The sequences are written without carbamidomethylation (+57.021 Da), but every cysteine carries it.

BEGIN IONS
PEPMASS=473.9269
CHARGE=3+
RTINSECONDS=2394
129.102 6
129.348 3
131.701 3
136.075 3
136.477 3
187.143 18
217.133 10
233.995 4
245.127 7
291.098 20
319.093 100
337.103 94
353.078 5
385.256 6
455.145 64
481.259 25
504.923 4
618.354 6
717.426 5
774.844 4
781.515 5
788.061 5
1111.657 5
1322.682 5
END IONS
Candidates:
* TLPFPM(ox)VSDLKR (90%)
PTMs: oxidation on M6
Theoretical neutral mass: 1418.7592 Da
Precursor error: -0.2 ppm
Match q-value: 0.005
Taxon: Mycolicibacterium smegmatis
Measured neutral mass: 1418.759 Da
Stretches of unproven order: T1-F4, P5-M6, S8-R12
Ions assigned:
y_8^2+	481.259
a_2	187.143
y_5	618.354
y_6	717.426

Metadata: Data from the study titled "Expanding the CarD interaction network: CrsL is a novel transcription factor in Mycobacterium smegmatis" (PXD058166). Taxonomy: Mycolicibacterium smegmatis. Digested with trypsin. Precursors were fragmented using HCD; instrument: Orbitrap Fusion Lumos.